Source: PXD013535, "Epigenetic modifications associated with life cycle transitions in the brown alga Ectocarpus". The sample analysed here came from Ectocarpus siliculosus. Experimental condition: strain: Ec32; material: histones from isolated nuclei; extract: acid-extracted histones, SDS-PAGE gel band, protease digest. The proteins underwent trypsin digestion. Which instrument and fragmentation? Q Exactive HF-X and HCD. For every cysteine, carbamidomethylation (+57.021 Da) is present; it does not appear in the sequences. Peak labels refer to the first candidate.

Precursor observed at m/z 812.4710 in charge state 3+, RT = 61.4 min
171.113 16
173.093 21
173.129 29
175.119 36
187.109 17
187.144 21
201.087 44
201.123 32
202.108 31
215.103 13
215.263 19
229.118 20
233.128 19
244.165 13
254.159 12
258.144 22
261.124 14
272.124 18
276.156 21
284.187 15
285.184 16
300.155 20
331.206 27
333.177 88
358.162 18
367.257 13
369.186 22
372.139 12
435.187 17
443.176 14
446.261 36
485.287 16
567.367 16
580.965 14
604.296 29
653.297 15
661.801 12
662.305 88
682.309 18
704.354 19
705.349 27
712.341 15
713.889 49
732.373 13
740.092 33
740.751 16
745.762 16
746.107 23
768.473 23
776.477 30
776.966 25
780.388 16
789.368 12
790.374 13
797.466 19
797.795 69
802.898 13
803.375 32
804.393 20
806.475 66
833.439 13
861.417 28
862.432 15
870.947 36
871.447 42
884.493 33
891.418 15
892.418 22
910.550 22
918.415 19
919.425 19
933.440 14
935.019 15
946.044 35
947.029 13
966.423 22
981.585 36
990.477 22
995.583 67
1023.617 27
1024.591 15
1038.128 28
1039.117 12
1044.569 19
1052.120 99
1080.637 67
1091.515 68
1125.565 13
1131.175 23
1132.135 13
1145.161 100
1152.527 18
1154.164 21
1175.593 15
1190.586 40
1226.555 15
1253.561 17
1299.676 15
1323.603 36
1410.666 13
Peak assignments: {"a2": 173.129, "b2": 201.123, "y2-H2O": 258.144, "y2": 276.156, "b5++": 284.187, "internal LGE": 300.155, "y3": 333.177, "y4": 446.261, "b5": 567.367, "b14++": 776.477, "b7": 797.466, "p-H2O+++": 806.475, "y8": 884.493, "b8": 910.550, "y17++": 935.019, "b17++": 946.044, "b18++": 995.583, "b9": 1023.617, "b19++": 1052.120, "b20++": 1080.637, "b21++": 1145.161, "y12": 1299.676}
Interpretation: VTPLRTEIIISATRPQNVLGEK (0.99)
Molecular formula: C107H187N31O33
Theoretical neutral mass: 2434.3908 Da
Explained intensity: 33%
Protein match: 40S ribosomal protein S3 (Esi_0073_0071, D7G6B0)
Species: Ectocarpus siliculosus
Residues the ladder does not order: V1-T2, P3-R5, T6-E7, S11-R14, P15-N17